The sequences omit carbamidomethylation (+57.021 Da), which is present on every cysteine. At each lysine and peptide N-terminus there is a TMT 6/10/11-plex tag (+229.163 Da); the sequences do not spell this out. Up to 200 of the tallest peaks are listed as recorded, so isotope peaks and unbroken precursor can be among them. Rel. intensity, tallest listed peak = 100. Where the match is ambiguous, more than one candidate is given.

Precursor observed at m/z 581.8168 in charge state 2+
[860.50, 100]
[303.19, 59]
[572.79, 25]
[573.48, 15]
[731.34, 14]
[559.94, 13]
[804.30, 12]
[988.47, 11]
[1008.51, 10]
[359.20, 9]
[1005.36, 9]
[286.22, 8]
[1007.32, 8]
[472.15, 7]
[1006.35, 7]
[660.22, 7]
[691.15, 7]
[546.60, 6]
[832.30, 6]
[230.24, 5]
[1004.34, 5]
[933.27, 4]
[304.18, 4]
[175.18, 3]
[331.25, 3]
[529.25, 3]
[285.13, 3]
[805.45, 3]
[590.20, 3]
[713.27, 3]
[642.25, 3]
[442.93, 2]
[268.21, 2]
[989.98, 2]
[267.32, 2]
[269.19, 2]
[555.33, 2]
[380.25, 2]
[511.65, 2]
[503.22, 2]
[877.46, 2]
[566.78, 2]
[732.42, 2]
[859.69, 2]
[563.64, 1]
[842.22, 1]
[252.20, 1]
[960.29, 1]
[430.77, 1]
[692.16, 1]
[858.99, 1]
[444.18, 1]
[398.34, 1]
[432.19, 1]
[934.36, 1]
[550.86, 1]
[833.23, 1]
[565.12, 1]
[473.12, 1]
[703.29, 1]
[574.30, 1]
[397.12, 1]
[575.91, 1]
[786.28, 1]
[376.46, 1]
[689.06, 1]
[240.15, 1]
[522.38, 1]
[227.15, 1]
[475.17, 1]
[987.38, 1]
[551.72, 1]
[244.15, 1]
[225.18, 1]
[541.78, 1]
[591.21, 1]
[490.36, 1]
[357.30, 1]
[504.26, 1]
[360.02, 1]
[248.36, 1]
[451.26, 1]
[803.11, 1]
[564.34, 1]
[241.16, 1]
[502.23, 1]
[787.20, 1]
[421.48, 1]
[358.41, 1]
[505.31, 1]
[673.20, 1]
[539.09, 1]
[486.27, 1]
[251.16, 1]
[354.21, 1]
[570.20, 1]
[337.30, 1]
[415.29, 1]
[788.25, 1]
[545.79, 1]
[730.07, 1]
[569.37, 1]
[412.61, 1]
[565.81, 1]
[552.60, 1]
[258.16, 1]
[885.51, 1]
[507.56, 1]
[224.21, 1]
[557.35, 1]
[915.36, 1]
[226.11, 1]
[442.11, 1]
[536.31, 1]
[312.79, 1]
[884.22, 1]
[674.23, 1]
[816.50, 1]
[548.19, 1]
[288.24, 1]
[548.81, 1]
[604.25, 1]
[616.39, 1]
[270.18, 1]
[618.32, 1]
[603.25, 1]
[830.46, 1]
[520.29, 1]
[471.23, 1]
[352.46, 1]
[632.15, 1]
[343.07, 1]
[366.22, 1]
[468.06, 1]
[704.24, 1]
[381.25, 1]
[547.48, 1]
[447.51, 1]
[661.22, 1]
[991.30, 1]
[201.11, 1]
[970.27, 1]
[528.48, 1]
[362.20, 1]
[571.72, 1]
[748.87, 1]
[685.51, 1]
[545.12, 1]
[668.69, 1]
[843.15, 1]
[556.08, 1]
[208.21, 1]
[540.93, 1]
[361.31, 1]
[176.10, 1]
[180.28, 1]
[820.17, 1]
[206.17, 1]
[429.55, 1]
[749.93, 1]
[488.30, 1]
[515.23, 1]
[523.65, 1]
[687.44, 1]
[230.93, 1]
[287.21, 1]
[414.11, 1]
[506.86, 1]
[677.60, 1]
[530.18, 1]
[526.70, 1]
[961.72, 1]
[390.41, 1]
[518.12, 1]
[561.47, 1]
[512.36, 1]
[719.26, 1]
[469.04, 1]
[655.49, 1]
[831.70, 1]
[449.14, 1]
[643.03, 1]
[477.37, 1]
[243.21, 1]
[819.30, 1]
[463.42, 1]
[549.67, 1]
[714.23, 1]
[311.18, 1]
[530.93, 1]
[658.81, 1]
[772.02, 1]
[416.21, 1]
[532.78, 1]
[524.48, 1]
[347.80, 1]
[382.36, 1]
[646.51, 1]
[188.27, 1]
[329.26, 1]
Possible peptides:
1. ELTSAEQR [secure]
Intensity explained: 59% | Cleavages seen: 7 of 7 | Measured neutral mass: 1161.619 Da | Order taken from the database: none
Peak labels: 860.50 -> b6+; 303.19 -> y2+; 572.79 -> precursor-H2O++; 731.34 -> b5+; 804.30 -> y7+; 988.47 -> b7+; 359.20 -> b1+; 286.22 -> y2-NH3+; 472.15 -> b2+; 660.22 -> b4+; 691.15 -> y6+; 175.18 -> y1+; 331.25 -> a1+; 285.13 -> y2-H2O+; 805.45 -> y7+ M+1; 590.20 -> y5+; 713.27 -> b5-H2O+; 642.25 -> b4-H2O+; 732.42 -> b5+ M+1; 692.16 -> y6+ M+1; 473.12 -> b2+ M+1; 591.21 -> y5+ M+1; 360.02 -> b1+ M+1; 661.22 -> b4+ M+1; 714.23 -> b5-H2O+ M+1

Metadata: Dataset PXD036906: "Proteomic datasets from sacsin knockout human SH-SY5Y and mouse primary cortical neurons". Taxonomy: Mus musculus. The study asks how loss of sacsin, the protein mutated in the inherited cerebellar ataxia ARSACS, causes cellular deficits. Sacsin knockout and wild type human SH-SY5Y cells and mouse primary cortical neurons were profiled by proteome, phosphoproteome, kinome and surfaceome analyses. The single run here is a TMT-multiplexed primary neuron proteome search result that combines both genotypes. The digest was prepared with trypsin. Fragmented using CID. Fragments were measured at unit resolution, so match them within 0.5 m/z.